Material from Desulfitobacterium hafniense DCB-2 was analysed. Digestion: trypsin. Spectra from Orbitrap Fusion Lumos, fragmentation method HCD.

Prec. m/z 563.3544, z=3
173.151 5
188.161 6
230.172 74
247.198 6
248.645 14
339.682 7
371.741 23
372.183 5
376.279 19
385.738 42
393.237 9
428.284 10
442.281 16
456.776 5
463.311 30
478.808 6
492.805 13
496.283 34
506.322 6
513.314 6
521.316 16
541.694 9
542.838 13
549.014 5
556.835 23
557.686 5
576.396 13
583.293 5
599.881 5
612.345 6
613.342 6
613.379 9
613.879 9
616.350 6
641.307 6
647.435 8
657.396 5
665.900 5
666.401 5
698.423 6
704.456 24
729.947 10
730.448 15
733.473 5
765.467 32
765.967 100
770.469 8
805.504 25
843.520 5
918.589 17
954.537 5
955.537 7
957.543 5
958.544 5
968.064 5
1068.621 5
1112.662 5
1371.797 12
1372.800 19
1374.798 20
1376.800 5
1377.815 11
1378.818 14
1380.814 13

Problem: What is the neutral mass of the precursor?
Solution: Using (m/z − 1.00728) × 3, the mass is 1687.041 Da.

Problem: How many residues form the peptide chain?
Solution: 8 residues in total.

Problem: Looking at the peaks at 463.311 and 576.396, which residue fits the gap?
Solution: The residue mass of leucine or isoleucine (L/I) is 113.084, which matches the gap of 113.085.

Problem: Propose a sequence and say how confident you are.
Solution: [TMT6plex]-YYK[TMT6plex]AQLSK[TMT6plex]
Confidence: 0.99
Lower-ranked matches: nothing close

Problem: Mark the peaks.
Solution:
230.172  cleaved tag
463.311  y2+
704.456  y4+
556.835  b5++
376.279  y1+
492.805  b4++
576.396  y3+
613.879  b6++ 13C
393.237  b1+
613.379  b6++
1112.662  b5+

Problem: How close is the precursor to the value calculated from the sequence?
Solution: Calc. m/z 563.3499, error +8.1 ppm.

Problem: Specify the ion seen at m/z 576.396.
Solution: At m/z 576.396 the ion is y3+, which denotes the last 3 residues (LSK), charge 1+.